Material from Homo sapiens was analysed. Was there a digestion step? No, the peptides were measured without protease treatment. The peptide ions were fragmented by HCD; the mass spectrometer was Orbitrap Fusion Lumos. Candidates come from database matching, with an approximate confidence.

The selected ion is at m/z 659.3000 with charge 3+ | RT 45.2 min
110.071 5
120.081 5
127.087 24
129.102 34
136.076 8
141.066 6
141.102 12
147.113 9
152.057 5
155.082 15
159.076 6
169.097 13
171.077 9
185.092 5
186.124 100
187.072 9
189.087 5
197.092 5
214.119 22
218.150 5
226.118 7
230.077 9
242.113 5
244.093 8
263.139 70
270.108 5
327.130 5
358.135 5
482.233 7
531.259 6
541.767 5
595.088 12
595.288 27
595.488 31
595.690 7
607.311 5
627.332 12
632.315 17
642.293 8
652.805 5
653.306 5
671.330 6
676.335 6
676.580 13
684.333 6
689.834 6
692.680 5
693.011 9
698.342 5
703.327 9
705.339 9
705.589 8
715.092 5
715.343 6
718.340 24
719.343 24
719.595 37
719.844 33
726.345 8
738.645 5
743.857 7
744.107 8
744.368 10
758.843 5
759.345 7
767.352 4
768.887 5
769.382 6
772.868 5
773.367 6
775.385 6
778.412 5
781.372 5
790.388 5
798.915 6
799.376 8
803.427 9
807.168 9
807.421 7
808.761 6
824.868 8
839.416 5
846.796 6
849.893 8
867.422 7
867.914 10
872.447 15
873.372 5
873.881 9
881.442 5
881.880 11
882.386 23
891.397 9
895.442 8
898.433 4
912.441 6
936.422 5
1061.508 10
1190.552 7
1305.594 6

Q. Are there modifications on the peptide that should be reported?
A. Yes. Reportable: oxidation on M11.

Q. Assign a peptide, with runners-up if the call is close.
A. NVNDQTNEGIM[+15.9949]HESKPF
Match confidence: 99%

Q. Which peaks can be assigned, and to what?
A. 110.07 imm H, 120.08 imm F, 186.12 a2, 197.09 b2-NH3, 214.12 b2, 263.14 y2, 358.14 int NDQ, 482.23 int HESK, 531.26 y9++, 607.31 y5, 652.81 y11++, 653.31 y11++ iso1, 671.33 y12-CH4SO++, 703.33 y12++, 744.37 y6, 758.84 y13-NH3++, 759.35 y13-NH3++ iso1, 767.35 y13++, 824.87 y14++, 873.37 y15-NH3++, 873.88 y15-NH3++ iso1, 891.40 y7, 1061.51 y9, 1190.55 y10

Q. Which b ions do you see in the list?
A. b2.